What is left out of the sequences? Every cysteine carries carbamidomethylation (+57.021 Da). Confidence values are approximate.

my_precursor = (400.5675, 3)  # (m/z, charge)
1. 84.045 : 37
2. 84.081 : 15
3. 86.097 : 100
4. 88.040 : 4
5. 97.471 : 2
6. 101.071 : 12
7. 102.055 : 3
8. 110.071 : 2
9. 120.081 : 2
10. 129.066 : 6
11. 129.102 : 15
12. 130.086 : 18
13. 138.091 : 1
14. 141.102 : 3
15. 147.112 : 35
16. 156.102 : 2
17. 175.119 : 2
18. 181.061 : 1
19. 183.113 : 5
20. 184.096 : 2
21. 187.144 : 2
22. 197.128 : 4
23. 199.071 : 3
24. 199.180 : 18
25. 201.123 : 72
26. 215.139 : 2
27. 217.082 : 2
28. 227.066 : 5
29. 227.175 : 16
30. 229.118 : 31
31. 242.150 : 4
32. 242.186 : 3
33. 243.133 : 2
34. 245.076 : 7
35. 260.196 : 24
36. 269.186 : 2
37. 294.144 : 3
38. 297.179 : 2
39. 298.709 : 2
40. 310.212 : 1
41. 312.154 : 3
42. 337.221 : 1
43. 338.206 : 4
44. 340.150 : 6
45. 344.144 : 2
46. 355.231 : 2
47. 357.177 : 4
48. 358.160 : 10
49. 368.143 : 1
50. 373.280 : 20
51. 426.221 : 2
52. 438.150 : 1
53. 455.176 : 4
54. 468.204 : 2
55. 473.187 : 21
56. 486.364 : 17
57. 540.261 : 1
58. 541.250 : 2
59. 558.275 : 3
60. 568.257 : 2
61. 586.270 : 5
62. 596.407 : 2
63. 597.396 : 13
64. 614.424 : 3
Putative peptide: DLEDLQILIK
Assignment confidence: 0.99
PTMs: none
Explained intensity: 89%
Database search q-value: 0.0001
From protein: Aconitate hydratase, mitochondrial (Aco2, Q99KI0)
Protein positions: 578-587
Organism: Mus musculus
Precursor neutral mass: 1198.681 Da
Residues whose order the peaks leave open: D1-L2
Fragment ions:
1. 84.045 : 37 immonium E-H2O
2. 84.081 : 15 immonium K-NH3
3. 86.097 : 100 immonium L/I
4. 88.040 : 4 a1+
5. 97.471 : 2 ?
6. 101.071 : 12 immonium Q
7. 102.055 : 3 immonium E
8. 110.071 : 2 ?
9. 120.081 : 2 ?
10. 129.066 : 6 ?
11. 129.102 : 15 y1-H2O+
12. 130.086 : 18 y1-NH3+
13. 138.091 : 1 ?
14. 141.102 : 3 ?
15. 147.112 : 35 y1+
16. 156.102 : 2 ?
17. 175.119 : 2 ?
18. 181.061 : 1 ?
19. 183.113 : 5 ?
20. 184.096 : 2 ?
21. 187.144 : 2 y3++
22. 197.128 : 4 ?
23. 199.071 : 3 ?
24. 199.180 : 18 int IL-CO
25. 201.123 : 72 a2+
26. 215.139 : 2 int LE-CO
27. 217.082 : 2 int ED-CO
28. 227.066 : 5 int ED-H2O
29. 227.175 : 16 int IL
30. 229.118 : 31 b2+
31. 242.150 : 4 int LQ
32. 242.186 : 3 y2-H2O+
33. 243.133 : 2 int LE
34. 245.076 : 7 int ED
35. 260.196 : 24 y2+
36. 269.186 : 2 ?
37. 294.144 : 3 ?
38. 297.179 : 2 ?
39. 298.709 : 2 ?
40. 310.212 : 1 ?
41. 312.154 : 3 ?
42. 337.221 : 1 ?
43. 338.206 : 4 ?
44. 340.150 : 6 b3-H2O+
45. 344.144 : 2 ?
46. 355.231 : 2 int LQI
47. 357.177 : 4 int DLQ
48. 358.160 : 10 b3+
49. 368.143 : 1 ?
50. 373.280 : 20 y3+
51. 426.221 : 2 ?
52. 438.150 : 1 ?
53. 455.176 : 4 b4-H2O+
54. 468.204 : 2 ?
55. 473.187 : 21 b4+
56. 486.364 : 17 y4+
57. 540.261 : 1 ?
58. 541.250 : 2 ?
59. 558.275 : 3 a5+
60. 568.257 : 2 b5-H2O+
61. 586.270 : 5 b5+
62. 596.407 : 2 ?
63. 597.396 : 13 y5-NH3+
64. 614.424 : 3 y5+

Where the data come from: Origin (species): Mus musculus. Recorded for this sample: genotype: wild type. Enzymatic digestion was performed using trypsin. Peptides were fragmented with HCD and the spectra were recorded on Q Exactive Plus.